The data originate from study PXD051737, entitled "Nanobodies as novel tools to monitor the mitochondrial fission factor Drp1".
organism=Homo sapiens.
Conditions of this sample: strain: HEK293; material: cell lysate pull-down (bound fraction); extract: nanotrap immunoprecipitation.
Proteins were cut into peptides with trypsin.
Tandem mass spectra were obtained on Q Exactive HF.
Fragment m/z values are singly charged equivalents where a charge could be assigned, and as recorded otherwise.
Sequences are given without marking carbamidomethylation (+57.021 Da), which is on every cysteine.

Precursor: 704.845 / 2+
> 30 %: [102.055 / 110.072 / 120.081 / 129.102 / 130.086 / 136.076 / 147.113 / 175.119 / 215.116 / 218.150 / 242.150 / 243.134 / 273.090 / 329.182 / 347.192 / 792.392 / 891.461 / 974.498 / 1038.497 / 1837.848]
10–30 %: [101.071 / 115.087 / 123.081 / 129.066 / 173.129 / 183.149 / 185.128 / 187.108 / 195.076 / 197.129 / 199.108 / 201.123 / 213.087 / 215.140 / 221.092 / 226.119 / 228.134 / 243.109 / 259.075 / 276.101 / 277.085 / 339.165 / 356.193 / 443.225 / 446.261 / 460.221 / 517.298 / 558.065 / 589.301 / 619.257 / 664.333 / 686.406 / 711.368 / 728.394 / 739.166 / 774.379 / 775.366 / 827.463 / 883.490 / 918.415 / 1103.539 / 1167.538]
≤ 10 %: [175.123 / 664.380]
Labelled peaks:
* 147.11 = y1
* 218.15 = y2
* 347.19 = y3
* 446.26 = y4
* 517.30 = y5
* 664.33 = y6
* 792.39 = y7
* 891.46 = y8
* 1038.50 = y9
* 1167.54 = y10
* 129.07 = b2
* 242.15 = b3
* 129.10 = y1-H2O
* 130.09 = y1-NH3
* 201.12 = y2-NH3
* 329.18 = y3-H2O
* 728.39 = y7-CH4SO
* 774.38 = y7-H2O
* 775.37 = y7-NH3
* 827.46 = y8-CH4SO
* 974.50 = y9-CH4SO
* 1103.54 = y10-CH4SO
* 101.07 = a2
* 102.06 = Imm-E
Proposed peptides: {"GALEM[Oxidation]VQM[Oxidation]AVEAK": "confident"}
Modifications: oxidation on M5 and oxidation on M8 | Bond coverage: 11 of 12 | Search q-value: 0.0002 | Protein match: Trafficking protein particle complex subunit 3 (TRAPPC3, O43617) | Protein's organism: Homo sapiens | Residues the ladder does not order: G1-A2